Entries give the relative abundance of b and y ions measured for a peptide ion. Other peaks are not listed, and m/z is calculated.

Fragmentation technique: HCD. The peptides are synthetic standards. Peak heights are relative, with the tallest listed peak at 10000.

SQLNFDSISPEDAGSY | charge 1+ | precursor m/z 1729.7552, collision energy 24
m/z 443.22 intensité 100 b(4)
m/z 590.29 intensité 300 b(5)
m/z 705.32 intensité 400 b(6)
m/z 738.29 intensité 6699 y(7)
m/z 792.35 intensité 500 b(7)
m/z 825.33 intensité 10000 y(8)
m/z 905.44 intensité 1899 b(8)
m/z 938.41 intensité 800 y(9)
m/z 992.47 intensité 3000 b(9)
m/z 1025.44 intensité 1500 y(10)
m/z 1089.52 intensité 200 b(10)
m/z 1140.47 intensité 800 y(11)
m/z 1218.56 intensité 700 b(11)
m/z 1287.54 intensité 700 y(12)
m/z 1333.59 intensité 900 b(12)
m/z 1401.58 intensité 500 y(13)
m/z 1404.63 intensité 1700 b(13)
m/z 1461.65 intensité 600 b(14)
m/z 1514.66 intensité 400 y(14)
m/z 1548.68 intensité 900 b(15)

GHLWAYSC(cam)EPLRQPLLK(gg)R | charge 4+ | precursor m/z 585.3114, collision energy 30
m/z 175.12 intensité 300 y(1)
m/z 195.09 intensité 700 b(2)
m/z 308.17 intensité 900 b(3)
m/z 364.68 intensité 200 b(6)^2
m/z 370.74 intensité 300 y(5)^2
m/z 408.20 intensité 200 b(7)^2
m/z 412.26 intensité 600 y(9)^3
m/z 417.26 intensité 400 y(2)
m/z 494.25 intensité 400 b(4)
m/z 512.82 intensité 200 y(7)^2
m/z 530.34 intensité 1400 y(3)
m/z 565.29 intensité 2300 b(5)
m/z 569.36 intensité 400 y(8)^2
m/z 617.89 intensité 10000 y(9)^2
m/z 643.42 intensité 200 y(4)
m/z 682.41 intensité 2200 y(10)^2
m/z 728.35 intensité 1100 b(6)
m/z 735.85 intensité 100 b(12)^2
m/z 740.48 intensité 400 y(5)
m/z 762.43 intensité 2400 y(11)^2
m/z 799.88 intensité 500 b(13)^2
m/z 805.94 intensité 2300 y(12)^2
m/z 815.38 intensité 400 b(7)
m/z 868.54 intensité 100 y(6)
m/z 887.48 intensité 300 y(13)^2
m/z 922.99 intensité 100 y(14)^2
m/z 975.41 intensité 100 b(8)
m/z 1104.46 intensité 100 b(9)

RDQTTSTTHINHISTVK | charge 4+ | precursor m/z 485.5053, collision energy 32
m/z 147.11 intensité 6489 y(1)
m/z 200.60 intensité 425 b(3)^2
m/z 246.18 intensité 2554 y(2)
m/z 272.14 intensité 4255 b(2)
m/z 274.18 intensité 425 y(5)^2
m/z 342.71 intensité 638 y(6)^2
m/z 347.23 intensité 745 y(3)
m/z 350.20 intensité 532 y(9)^3
m/z 400.19 intensité 8086 b(3)
m/z 417.57 intensité 425 y(11)^3
m/z 434.26 intensité 8086 y(4)
m/z 446.58 intensité 638 y(12)^3
m/z 464.89 intensité 1277 b(12)^3
m/z 501.24 intensité 6172 b(4)
m/z 514.74 intensité 638 b(9)^2
m/z 524.80 intensité 4893 y(9)^2
m/z 547.34 intensité 2021 y(5)
m/z 565.28 intensité 425 b(15)^3
m/z 571.28 intensité 638 b(10)^2
m/z 575.32 intensité 3298 y(10)^2
m/z 602.29 intensité 2446 b(5)
m/z 625.85 intensité 3618 y(11)^2
m/z 628.30 intensité 5317 b(11)^2
m/z 669.36 intensité 10000 y(12)^2
m/z 684.40 intensité 1489 y(6)
m/z 689.32 intensité 1489 b(6)
m/z 696.83 intensité 3618 b(12)^2
m/z 719.89 intensité 4788 y(13)^2
m/z 753.38 intensité 425 b(13)^2
m/z 798.45 intensité 3936 y(7)
m/z 891.42 intensité 425 b(8)
m/z 911.53 intensité 2766 y(8)
m/z 1048.59 intensité 425 y(9)

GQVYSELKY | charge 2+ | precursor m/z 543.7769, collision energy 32
m/z 182.08 intensité 900 y(1)
m/z 186.09 intensité 10000 b(2)
m/z 285.16 intensité 1500 b(3)
m/z 310.18 intensité 3000 y(2)
m/z 401.70 intensité 200 y(6)^2
m/z 423.26 intensité 1200 y(3)
m/z 448.22 intensité 100 b(4)
m/z 552.30 intensité 500 y(4)
m/z 639.33 intensité 2600 y(5)
m/z 802.40 intensité 3999 y(6)
m/z 901.47 intensité 3301 y(7)

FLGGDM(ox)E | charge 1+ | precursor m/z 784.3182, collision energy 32
m/z 148.06 intensité 300 y(1)
m/z 261.16 intensité 3401 b(2)
m/z 295.10 intensité 10000 y(2)
m/z 318.18 intensité 800 b(3)
m/z 375.20 intensité 300 b(4)
m/z 410.12 intensité 3000 y(3)
m/z 467.14 intensité 1600 y(4)
m/z 490.23 intensité 1600 b(5)
m/z 524.17 intensité 6299 y(5)
m/z 637.25 intensité 2600 y(6)

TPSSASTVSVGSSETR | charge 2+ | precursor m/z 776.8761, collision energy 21
m/z 175.12 intensité 700 y(1)
m/z 199.11 intensité 1700 b(2)
m/z 276.17 intensité 1000 y(2)
m/z 286.14 intensité 1200 b(3)
m/z 373.17 intensité 1899 b(4)
m/z 444.21 intensité 3301 b(5)
m/z 492.24 intensité 700 y(4)
m/z 531.24 intensité 1700 b(6)
m/z 579.27 intensité 1100 y(5)
m/z 632.29 intensité 1600 b(7)
m/z 636.29 intensité 6201 y(6)
m/z 677.83 intensité 1801 y(14)^2
m/z 726.35 intensité 3601 y(15)^2
m/z 731.36 intensité 4500 b(8)
m/z 735.36 intensité 2500 y(7)
m/z 818.39 intensité 1000 b(9)
m/z 822.40 intensité 10000 y(8)
m/z 917.46 intensité 1500 b(10)
m/z 921.46 intensité 3701 y(9)
m/z 1022.51 intensité 2400 y(10)
m/z 1109.54 intensité 5098 y(11)
m/z 1180.58 intensité 2700 y(12)
m/z 1267.61 intensité 1000 y(13)
m/z 1354.64 intensité 1801 y(14)

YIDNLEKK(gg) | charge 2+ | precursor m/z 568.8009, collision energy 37
m/z 261.16 intensité 800 y(1)
m/z 277.15 intensité 5000 b(2)
m/z 389.25 intensité 10000 y(2)
m/z 392.18 intensité 1100 b(3)
m/z 518.29 intensité 3401 y(3)
m/z 631.38 intensité 2400 y(4)
m/z 745.42 intensité 2900 y(5)
m/z 860.45 intensité 8599 y(6)
m/z 973.53 intensité 1700 y(7)

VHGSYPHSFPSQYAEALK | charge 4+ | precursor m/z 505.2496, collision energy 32
m/z 147.11 intensité 3899 y(1)
m/z 237.13 intensité 7100 b(2)
m/z 260.20 intensité 2800 y(2)
m/z 266.16 intensité 400 y(5)^2
m/z 294.16 intensité 600 b(3)
m/z 331.23 intensité 3401 y(3)
m/z 347.69 intensité 700 y(6)^2
m/z 381.19 intensité 300 b(4)
m/z 389.69 intensité 2200 b(7)^2
m/z 399.52 intensité 400 b(11)^3
m/z 433.20 intensité 5098 b(8)^2
m/z 442.21 intensité 1200 b(12)^3
m/z 460.28 intensité 3799 y(4)
m/z 506.74 intensité 8101 b(9)^2
m/z 531.31 intensité 10000 y(5)
m/z 544.25 intensité 1100 b(5)
m/z 555.26 intensité 700 b(10)^2
m/z 598.78 intensité 2400 b(11)^2
m/z 640.31 intensité 300 y(17)^3
m/z 641.30 intensité 500 b(6)
m/z 662.81 intensité 1200 b(12)^2
m/z 694.38 intensité 9102 y(6)
m/z 744.34 intensité 200 b(13)^2
m/z 778.36 intensité 700 b(7)
m/z 779.86 intensité 200 b(14)^2
m/z 822.44 intensité 700 y(7)
m/z 844.38 intensité 200 b(15)^2
m/z 865.40 intensité 600 b(8)
m/z 1012.46 intensité 1300 b(9)

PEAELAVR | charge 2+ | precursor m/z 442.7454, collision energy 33
m/z 175.12 intensité 2300 y(1)
m/z 227.10 intensité 4299 b(2)
m/z 274.19 intensité 400 y(2)
m/z 298.14 intensité 1100 b(3)
m/z 345.22 intensité 1100 y(3)
m/z 427.18 intensité 500 b(4)
m/z 458.31 intensité 2900 y(4)
m/z 540.27 intensité 100 b(5)
m/z 587.35 intensité 2100 y(5)
m/z 611.30 intensité 200 b(6)
m/z 658.39 intensité 10000 y(6)
m/z 787.43 intensité 7700 y(7)

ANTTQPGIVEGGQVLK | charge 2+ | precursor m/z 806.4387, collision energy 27
m/z 147.11 intensité 200 y(1)
m/z 186.09 intensité 500 b(2)
m/z 260.20 intensité 200 y(2)
m/z 287.14 intensité 900 b(3)
m/z 388.18 intensité 400 b(4)
m/z 516.24 intensité 1000 b(5)
m/z 548.82 intensité 800 y(11)^2
m/z 601.37 intensité 500 y(6)
m/z 612.85 intensité 200 y(12)^2
m/z 730.41 intensité 700 y(7)
m/z 783.40 intensité 200 b(8)
m/z 829.48 intensité 1200 y(8)
m/z 942.56 intensité 200 y(9)
m/z 999.58 intensité 500 y(10)
m/z 1096.64 intensité 10000 y(11)
m/z 1224.69 intensité 500 y(12)
m/z 1325.74 intensité 300 y(13)